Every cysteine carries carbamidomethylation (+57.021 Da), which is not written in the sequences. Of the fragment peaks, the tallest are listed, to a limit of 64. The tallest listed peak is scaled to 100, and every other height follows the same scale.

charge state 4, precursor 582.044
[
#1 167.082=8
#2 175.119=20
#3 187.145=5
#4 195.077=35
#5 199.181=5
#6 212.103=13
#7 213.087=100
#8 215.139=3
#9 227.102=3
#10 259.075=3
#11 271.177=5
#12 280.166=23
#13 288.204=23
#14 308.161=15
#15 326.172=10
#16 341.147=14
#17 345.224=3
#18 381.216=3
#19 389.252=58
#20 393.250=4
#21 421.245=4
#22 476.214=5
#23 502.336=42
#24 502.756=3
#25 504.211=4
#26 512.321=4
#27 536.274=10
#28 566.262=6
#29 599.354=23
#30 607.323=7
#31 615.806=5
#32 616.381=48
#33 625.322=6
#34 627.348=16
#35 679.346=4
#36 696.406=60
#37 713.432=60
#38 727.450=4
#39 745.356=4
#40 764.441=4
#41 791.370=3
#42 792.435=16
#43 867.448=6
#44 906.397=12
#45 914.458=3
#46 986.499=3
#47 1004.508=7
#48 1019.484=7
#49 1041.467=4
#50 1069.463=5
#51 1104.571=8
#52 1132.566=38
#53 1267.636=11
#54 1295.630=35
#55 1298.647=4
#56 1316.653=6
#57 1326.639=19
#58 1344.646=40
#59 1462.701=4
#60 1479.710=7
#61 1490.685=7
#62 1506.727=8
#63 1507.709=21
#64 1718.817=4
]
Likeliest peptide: not identified

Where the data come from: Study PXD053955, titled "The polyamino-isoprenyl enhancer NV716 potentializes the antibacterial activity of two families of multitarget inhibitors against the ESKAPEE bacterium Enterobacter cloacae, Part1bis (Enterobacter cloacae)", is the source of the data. Organism of origin: Enterobacter cloacae. Conditions of this sample: strain: ATCC 23355; material: cell lysate; extract: streptavidin enrichment of click-labelled proteins. The protease here was trypsin. Acquisition was done on Q Exactive Plus. Peaks come from MaxQuant's processed lists, in which most multiply charged fragments are given as 1+.